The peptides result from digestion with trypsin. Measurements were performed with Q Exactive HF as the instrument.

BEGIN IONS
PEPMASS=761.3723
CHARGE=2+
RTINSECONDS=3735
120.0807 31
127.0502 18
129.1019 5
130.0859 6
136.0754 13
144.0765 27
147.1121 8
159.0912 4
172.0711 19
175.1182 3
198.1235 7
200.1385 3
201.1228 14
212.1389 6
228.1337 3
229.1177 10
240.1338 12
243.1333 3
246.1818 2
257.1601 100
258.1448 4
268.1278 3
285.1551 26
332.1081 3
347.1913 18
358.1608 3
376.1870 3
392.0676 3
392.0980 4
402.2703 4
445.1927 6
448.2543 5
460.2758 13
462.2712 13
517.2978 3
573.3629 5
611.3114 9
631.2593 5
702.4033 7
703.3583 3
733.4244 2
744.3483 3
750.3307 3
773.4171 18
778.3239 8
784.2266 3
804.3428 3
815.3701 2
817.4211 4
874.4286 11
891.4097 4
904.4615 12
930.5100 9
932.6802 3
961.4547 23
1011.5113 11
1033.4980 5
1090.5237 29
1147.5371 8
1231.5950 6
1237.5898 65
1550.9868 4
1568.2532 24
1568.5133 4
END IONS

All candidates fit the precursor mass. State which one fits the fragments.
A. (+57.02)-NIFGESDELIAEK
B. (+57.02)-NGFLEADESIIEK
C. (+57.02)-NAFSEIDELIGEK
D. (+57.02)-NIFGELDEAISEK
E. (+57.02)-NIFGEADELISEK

Selected: A, (+57.02)-NIFGESDELIAEK.

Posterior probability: 0.85
Peak labels: imm. F at 120.0807 | y_1-H2O at 129.1019 | y_1-NH3 at 130.0859 | a_1 at 144.0765 | y_1 at 147.1121 | b_1 at 172.0711 | internal-EL at 243.1333 | a_2 at 257.1601 | y_2-H2O at 258.1448 | b_2-NH3 at 268.1278 | b_2 at 285.1551 | internal-ESD at 332.1081 | y_3 at 347.1913 | internal-DEL at 358.1608 | internal-SDEL at 445.1927 | y_4 at 460.2758 | y_5 at 573.3629 | y_6 at 702.4033 | y_7 at 817.4211 | y_8 at 904.4615 | y_9 at 1033.4980 | y_10 at 1090.5237 | y_11 at 1237.5898